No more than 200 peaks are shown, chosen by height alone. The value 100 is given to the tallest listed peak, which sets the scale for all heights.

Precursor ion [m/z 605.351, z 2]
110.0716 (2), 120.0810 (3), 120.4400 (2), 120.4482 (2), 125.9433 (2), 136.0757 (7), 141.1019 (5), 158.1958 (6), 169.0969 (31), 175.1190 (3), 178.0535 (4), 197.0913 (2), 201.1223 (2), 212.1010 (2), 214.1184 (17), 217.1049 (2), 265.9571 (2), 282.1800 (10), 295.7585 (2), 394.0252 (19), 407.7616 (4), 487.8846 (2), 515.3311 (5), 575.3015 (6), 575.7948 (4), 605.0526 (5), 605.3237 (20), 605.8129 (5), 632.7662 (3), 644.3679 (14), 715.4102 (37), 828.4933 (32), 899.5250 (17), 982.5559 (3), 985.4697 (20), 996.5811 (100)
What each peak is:
  141.1019 internal PA-CO
  169.0969 internal PA
  175.1190 y(1)
  197.0913 b(2)-NH3
  212.1010 internal NP
  214.1184 b(2)
  282.1800 internal PAL
  515.3311 y(4)
  644.3679 y(5)
  715.4102 y(6)
  828.4933 y(7)
  899.5250 y(8)
  996.5811 y(9)
Proposed peptide: VNPALAELNLR (prob. 0.99)
PTMs: none; Calculated monoisotopic mass: 1208.6877 Da; Share of listed intensity explained: 69%; Bond coverage: 7 of 10; Protein's organism: Homo sapiens

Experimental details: Species of origin: Homo sapiens. Recorded for this sample: strain: HEK293; material: nuclear extract; extract: biotinylated RNA oligonucleotide pull-down. Digestion protease: trypsin. Instrument = Q Exactive. Fragment peaks have been charge-reduced to 1+ wherever their charge could be determined.